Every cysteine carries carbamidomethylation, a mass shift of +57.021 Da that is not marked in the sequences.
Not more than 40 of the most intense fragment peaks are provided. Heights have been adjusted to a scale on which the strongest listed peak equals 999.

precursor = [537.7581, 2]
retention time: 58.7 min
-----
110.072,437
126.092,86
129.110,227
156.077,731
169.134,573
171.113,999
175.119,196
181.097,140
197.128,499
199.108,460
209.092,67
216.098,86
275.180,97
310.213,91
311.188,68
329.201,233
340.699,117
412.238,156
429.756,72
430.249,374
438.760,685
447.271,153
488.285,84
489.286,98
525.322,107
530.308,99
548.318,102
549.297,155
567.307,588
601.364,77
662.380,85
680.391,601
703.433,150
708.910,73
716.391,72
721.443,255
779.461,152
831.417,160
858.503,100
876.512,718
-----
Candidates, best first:
* NEDDLELAR (prob. 90%)
Formula: C43H71N13O19
Precursor mass error: +2.5 ppm
Matched intensity: 7%
Protein's organism: Homo sapiens
Observed mass: 1073.502 Da
Peak identities: y1+ 175.12, y4+ 488.29, y5+ 601.36, y6+ 716.39, y7+ 831.42, a2+ 216.10

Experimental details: Sample source (organism): Homo sapiens. Experimental condition: material: brain tissue, entorhinal cortex; clinical group: Alzheimer's disease (Braak stage III-IV); extract: NAS-d3 chemical acetylation, unenriched peptides (global proteome and acetylome). Proteolytic enzyme: trypsin. Instrument used: Q Exactive HF. Fragmentation used: HCD.